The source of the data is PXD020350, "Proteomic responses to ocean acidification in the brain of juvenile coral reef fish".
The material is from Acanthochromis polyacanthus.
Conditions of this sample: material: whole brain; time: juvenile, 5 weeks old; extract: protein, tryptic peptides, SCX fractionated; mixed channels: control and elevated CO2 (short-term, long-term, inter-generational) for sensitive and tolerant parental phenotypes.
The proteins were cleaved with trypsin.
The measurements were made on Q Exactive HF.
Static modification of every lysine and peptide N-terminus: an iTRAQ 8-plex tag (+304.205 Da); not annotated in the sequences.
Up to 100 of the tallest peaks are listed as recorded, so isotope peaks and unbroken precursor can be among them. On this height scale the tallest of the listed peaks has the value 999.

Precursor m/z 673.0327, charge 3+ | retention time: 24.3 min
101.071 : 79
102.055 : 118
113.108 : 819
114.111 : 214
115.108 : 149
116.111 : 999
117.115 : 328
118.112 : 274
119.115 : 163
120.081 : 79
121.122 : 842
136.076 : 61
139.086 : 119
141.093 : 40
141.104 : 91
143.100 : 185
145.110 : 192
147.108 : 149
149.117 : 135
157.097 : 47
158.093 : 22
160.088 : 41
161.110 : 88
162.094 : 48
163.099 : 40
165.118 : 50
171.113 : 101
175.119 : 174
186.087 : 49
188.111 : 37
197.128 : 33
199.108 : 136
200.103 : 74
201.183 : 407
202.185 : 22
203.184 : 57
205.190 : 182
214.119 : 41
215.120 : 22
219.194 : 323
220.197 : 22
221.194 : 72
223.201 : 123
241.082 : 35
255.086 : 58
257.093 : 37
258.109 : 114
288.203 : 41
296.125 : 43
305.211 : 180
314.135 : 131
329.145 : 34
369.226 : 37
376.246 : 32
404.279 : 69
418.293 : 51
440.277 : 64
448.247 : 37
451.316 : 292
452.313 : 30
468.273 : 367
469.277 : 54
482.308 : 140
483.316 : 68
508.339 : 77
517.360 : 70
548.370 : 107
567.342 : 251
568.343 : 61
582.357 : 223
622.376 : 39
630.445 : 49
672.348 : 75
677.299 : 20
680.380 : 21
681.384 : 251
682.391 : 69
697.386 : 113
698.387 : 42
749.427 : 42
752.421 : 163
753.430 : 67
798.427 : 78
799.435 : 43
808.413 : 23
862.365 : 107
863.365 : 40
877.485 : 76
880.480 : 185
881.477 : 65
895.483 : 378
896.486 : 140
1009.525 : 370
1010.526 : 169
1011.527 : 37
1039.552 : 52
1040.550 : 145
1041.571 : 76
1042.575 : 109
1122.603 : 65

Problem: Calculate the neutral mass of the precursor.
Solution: With 1.00728 as the proton mass, (m/z − 1.00728) × 3 = 2016.076 Da.

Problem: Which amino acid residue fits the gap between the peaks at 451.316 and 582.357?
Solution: Peak-to-peak difference 131.041; matches methionine (M), residue mass 131.040.

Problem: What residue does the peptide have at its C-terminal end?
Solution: Lysine, i.e. K.

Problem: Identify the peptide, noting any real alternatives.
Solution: YVNAQEIPTDMK - 99%

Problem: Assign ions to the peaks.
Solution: reporter at 116.111; reporter at 121.122; reporter at 113.108; y5 at 895.483; b6 at 1009.525; b1 at 468.273; reporter at 117.115; y1 at 451.316; reporter at 118.112; b2 at 567.342; b3 at 681.384; y2 at 582.357; reporter at 114.111; b5 at 880.480; cleaved tag at 305.211; b6 M+1 at 1010.526; reporter at 119.115; b4 at 752.421; reporter at 115.108; y5 M+1 at 896.486; int(PTD) at 314.135; imm E at 102.055; y3 at 697.386; imm Q at 101.071; y4 at 798.427; b3 M+1 at 682.391; b4 M+1 at 753.430; b5 M+1 at 881.477; b7 at 1122.603; a1 at 440.277; b2 M+1 at 568.343; imm Y at 136.076; b1 M+1 at 469.277; int(PTD-18) at 296.125; y4 M+1 at 799.435; y3 M+1 at 698.387; b6 M+2 at 1011.527; y5^2+ at 448.247; int(AQE) at 329.145

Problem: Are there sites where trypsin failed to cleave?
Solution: None.

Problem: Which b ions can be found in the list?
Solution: b1, b2, b3, b4, b5, b6 and b7.

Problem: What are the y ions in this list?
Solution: y1, y2, y3, y4 and y5.

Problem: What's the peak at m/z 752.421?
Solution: m/z 752.421 = b4; the first 4 residues (YVNA), charge 1+.